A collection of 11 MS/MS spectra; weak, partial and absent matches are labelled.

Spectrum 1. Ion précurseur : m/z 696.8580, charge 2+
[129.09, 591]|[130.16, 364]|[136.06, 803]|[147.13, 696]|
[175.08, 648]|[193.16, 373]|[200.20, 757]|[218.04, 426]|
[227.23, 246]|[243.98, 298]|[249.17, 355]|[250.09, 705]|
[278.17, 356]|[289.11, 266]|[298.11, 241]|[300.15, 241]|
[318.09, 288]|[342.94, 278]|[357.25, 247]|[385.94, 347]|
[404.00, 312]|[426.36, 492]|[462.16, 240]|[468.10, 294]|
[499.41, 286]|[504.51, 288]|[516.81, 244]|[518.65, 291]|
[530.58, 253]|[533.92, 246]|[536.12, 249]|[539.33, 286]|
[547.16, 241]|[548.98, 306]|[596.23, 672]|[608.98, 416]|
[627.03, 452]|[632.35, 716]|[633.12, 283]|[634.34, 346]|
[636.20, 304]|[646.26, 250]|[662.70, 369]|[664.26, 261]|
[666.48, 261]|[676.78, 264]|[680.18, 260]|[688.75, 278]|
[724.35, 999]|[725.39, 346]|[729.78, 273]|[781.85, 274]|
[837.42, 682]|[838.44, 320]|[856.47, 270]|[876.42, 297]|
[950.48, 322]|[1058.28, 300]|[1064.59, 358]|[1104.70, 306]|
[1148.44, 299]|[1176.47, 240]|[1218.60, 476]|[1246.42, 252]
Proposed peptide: unknown

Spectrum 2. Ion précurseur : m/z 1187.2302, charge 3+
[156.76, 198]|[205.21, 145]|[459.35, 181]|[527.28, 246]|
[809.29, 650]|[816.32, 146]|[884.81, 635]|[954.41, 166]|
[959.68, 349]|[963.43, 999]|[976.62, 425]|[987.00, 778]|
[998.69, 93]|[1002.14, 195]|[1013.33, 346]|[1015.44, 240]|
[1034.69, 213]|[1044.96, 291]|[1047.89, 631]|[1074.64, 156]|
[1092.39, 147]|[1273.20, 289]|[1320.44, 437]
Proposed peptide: unidentified

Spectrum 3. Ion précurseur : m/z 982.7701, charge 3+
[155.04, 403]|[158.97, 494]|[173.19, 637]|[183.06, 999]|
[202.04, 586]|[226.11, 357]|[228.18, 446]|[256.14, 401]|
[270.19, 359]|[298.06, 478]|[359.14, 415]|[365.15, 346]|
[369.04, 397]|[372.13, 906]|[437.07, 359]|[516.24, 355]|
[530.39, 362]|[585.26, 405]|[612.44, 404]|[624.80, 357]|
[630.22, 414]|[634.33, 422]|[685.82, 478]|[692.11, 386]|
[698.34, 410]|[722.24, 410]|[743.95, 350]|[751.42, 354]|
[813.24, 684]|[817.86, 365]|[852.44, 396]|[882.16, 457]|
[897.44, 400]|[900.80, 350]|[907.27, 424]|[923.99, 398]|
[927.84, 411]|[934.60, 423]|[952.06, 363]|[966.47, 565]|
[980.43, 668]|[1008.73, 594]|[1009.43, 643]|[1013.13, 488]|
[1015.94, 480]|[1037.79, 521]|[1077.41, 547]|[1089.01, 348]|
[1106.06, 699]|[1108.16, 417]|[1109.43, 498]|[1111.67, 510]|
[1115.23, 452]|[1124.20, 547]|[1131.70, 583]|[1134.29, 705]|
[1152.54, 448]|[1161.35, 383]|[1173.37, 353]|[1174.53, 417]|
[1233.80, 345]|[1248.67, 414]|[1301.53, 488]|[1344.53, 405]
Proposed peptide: unknown

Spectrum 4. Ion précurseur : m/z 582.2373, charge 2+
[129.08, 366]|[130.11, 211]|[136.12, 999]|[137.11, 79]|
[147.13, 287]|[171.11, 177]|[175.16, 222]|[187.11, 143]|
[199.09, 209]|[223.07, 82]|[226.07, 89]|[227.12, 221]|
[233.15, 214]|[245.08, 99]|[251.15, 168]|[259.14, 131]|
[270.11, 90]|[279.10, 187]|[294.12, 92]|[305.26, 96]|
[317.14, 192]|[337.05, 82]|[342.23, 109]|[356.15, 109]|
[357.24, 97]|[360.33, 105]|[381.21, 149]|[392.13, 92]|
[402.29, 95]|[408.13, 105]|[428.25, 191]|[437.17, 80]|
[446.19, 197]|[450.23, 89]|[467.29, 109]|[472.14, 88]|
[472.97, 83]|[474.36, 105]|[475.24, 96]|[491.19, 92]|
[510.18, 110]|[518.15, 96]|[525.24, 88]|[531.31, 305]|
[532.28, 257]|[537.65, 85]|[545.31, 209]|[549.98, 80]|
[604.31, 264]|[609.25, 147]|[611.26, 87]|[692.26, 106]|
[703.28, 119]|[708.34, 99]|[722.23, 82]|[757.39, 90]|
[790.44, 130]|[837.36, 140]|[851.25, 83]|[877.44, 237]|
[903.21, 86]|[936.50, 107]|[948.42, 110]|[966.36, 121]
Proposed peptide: no peptide assigned

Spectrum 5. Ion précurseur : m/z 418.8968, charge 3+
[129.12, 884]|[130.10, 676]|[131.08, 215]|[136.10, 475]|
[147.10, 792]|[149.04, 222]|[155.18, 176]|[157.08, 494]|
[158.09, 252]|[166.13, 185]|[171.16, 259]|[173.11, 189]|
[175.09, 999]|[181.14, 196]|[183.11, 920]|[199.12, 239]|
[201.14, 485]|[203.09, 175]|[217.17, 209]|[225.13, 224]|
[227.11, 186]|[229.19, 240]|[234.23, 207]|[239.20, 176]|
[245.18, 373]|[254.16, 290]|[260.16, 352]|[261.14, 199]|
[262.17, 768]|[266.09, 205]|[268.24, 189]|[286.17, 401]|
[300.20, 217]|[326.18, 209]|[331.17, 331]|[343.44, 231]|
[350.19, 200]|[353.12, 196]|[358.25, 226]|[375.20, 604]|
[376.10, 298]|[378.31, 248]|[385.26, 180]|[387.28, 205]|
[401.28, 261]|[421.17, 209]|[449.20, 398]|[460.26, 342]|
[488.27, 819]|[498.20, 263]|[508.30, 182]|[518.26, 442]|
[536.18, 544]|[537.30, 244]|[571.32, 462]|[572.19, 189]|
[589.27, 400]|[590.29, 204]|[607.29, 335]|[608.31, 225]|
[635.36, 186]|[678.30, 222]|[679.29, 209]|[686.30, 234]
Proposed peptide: none found

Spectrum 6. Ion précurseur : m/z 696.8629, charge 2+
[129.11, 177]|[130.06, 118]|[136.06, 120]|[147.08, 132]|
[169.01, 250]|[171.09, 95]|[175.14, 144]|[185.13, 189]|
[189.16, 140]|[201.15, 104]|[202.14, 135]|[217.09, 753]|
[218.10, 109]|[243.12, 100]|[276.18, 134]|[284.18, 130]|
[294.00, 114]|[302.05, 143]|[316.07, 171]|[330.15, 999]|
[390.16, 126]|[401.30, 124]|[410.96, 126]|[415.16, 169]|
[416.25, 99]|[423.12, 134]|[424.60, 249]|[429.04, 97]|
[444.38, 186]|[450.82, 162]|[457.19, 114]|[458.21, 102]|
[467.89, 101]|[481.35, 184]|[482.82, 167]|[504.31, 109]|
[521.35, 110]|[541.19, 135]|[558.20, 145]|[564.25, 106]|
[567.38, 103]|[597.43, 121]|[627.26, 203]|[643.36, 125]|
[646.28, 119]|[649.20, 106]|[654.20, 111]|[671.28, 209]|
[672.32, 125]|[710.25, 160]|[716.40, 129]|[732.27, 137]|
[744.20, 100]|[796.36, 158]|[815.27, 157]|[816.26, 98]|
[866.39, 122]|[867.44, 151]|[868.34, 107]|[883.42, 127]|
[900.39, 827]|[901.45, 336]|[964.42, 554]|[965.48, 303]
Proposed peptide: none found

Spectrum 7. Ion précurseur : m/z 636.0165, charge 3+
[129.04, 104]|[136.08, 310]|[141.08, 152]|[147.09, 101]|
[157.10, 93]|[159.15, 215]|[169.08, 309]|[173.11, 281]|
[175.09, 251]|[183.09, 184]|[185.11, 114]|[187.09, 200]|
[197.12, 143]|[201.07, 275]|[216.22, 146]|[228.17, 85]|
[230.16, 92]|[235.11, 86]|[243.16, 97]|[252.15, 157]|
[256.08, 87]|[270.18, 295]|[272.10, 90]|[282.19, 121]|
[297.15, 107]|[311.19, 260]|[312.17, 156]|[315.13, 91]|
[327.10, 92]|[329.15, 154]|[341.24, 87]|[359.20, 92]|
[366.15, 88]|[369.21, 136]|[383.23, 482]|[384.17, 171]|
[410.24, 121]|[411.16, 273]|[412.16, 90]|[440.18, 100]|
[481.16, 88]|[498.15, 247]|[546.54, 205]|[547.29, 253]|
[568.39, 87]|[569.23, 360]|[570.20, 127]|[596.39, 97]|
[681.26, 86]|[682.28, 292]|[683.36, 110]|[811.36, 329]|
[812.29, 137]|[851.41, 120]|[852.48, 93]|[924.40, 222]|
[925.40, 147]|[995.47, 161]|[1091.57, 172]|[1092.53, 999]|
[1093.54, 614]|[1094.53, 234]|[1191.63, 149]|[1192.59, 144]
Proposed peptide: unidentified

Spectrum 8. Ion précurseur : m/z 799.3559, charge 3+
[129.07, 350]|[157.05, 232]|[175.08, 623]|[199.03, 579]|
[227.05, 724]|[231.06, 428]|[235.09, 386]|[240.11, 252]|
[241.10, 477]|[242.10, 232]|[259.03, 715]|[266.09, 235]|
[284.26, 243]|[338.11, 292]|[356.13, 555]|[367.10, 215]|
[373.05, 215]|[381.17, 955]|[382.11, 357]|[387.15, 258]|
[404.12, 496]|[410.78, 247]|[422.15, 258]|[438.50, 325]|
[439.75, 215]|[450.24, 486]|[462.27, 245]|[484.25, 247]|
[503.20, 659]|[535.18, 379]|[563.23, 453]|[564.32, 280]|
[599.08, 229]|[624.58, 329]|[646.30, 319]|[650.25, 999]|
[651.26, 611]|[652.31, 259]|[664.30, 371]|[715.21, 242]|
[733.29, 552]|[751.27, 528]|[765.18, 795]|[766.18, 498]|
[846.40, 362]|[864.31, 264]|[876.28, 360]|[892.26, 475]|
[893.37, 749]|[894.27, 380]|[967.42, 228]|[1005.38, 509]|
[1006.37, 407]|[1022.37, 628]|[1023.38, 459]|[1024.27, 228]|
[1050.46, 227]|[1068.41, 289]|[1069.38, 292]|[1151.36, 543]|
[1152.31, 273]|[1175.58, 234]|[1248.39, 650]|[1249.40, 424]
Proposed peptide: ALGAHLTSICT(+79.97)PEEQDFVNDR
Certainty: 99%
Modifications: phosphorylation on T11
Chemical formula: C98H155N28O38PS
Cleavages seen: 15 of 20
Source protein: Brevican core protein (Bcan, P55068)
Protein's organism: Rattus norvegicus
Ions assigned: 157.05 (a2 or y1-H2O) | 175.08 (y1) | 387.15 (y3-NH3) | 404.12 (y3) | 422.15 (a5) | 450.24 (b5) | 484.25 (b10^2) | 503.20 (y4) | 563.23 (b6) | 624.58 (y10^2) | 646.30 (b7-H2O) | 650.25 (y5) | 664.30 (b7) | 715.21 (y11^2) | 733.29 (b8-H2O) | 751.27 (b8) | 765.18 (y6) | 766.18 (y6 iso1) | 846.40 (b9-H2O) | 864.31 (b9) | 893.37 (y7) | 894.27 (y7 iso1) | 967.42 (b10) | 1005.38 (b19-H3PO4^2 or y8-NH3) | 1022.37 (y8) | 1023.38 (y8 iso1) | 1050.46 (b11-H3PO4) | 1069.38 (y18-NH3^2 or y18-H2O^2) | 1151.36 (y9) | 1152.31 (y9 iso1) | 1248.39 (y10) | 1249.40 (y10 iso1)

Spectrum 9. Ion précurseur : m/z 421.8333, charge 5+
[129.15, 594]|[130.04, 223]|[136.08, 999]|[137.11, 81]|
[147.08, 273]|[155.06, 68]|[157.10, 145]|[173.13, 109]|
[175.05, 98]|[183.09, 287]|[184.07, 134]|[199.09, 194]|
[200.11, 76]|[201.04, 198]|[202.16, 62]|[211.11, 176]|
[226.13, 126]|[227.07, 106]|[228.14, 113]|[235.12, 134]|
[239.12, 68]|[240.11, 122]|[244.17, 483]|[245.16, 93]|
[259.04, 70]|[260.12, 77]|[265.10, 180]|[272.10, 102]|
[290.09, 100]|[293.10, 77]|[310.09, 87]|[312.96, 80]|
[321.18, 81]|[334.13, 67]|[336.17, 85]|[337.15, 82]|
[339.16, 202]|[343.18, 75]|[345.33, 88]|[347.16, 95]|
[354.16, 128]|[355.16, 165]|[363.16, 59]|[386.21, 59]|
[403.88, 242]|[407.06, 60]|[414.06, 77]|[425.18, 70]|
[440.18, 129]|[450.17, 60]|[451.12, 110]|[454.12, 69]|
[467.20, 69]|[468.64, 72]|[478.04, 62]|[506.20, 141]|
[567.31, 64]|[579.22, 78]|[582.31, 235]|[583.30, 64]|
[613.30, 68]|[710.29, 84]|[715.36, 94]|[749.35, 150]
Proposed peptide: no reliable match

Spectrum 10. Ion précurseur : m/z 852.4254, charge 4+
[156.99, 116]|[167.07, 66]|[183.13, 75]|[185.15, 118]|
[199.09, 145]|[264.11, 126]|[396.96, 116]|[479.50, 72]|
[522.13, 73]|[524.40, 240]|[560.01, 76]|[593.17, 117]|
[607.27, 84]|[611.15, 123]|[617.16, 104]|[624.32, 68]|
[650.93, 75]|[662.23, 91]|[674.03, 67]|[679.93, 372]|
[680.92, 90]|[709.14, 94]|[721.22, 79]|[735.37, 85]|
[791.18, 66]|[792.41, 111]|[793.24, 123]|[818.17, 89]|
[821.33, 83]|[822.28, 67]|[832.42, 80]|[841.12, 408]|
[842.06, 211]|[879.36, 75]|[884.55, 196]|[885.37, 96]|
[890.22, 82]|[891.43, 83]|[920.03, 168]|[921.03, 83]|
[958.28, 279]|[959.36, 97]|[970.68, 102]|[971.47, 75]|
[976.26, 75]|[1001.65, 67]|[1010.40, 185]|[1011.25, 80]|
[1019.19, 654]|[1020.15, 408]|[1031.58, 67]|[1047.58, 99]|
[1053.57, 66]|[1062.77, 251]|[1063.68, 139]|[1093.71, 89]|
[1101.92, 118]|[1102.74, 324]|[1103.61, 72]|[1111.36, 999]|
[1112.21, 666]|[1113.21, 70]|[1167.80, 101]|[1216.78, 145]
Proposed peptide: TPS(+79.97)PPEEASPLPSPTASPNHTLAPASPAPVRPR
Certainty: 55%
Lower-ranked matches: TPSPPEEAS(+79.97)PLPSPTASPNHTLAPASPAPVRPR (40%)
These differ only in where the modification sits.
Source protein: Amphiphysin (Amph, O08838)
Protein's organism: Rattus norvegicus
Ions assigned for the leading candidate: 199.09 (b2) | 264.11 (y4^2) | 396.96 (y7^2) | 524.40 (y10^2) | 624.32 (y5) | 679.93 (y20^3) | 735.37 (y14^2 or y22-H2O^3) | 791.18 (b8-H3PO4) | 792.41 (y7) | 818.17 (b7) | 841.12 (y16^2) | 879.36 (y8) | 884.55 (y17^2) | 920.03 (y18^2) | 958.28 (b9-H2O) | 959.36 (b9-H2O iso1) | 970.68 (y19^2) | 976.26 (b9) | 1019.19 (y20^2) | 1047.58 (y10) | 1053.57 (y21-H2O^2) | 1062.77 (y21^2) | 1102.74 (y32^3) | 1111.36 (y22^2) | 1167.80 (y23^2)

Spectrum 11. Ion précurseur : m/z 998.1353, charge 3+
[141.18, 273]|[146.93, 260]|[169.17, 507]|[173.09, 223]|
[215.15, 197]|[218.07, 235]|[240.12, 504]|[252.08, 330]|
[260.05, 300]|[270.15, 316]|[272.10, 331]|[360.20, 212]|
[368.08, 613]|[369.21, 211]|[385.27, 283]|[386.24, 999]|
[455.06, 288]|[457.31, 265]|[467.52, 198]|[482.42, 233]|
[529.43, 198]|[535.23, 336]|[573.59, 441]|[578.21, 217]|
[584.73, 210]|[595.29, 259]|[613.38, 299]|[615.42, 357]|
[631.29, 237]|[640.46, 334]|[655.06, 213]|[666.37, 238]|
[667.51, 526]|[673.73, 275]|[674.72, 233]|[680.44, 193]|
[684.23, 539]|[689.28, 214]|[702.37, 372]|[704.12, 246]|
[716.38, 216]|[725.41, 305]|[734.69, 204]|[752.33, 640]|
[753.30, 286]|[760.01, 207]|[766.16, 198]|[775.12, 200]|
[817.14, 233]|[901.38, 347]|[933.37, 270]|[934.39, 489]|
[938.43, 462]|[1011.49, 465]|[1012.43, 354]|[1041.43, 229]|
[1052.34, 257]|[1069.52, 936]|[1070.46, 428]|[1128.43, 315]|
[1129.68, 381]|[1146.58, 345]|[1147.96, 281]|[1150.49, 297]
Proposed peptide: SATPATDGRAT(+79.97)PATEESTVPAAQSSAAPAAK
Certainty: 30%
Lower-ranked matches: SATPATDGRATPAT(+79.97)EESTVPAAQSSAAPAAK (20%); SATPATDGRATPATEES(+79.97)TVPAAQSSAAPAAK (20%); SATPATDGRATPATEEST(+79.97)VPAAQSSAAPAAK (5%); another sequence or form (25%)
These differ only in where the modification sits.
Ions assigned for the leading candidate: 218.07 (y2) | 260.05 (b3) | 386.24 (y4) | 457.31 (y5) | 535.23 (y12^2) | 615.42 (y7) | 702.37 (y8) | 901.38 (y10) | 1069.52 (y12) | 1070.46 (y12 iso1) | 1146.58 (y23^2)

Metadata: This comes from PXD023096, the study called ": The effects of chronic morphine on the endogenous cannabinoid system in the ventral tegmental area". The sample is from Rattus norvegicus. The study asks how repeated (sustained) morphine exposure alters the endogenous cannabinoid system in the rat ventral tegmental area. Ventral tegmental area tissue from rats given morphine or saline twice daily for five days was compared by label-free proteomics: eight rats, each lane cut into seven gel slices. Acquisition was done on Orbitrap Fusion Lumos. Fragment tolerance: 0.5 m/z.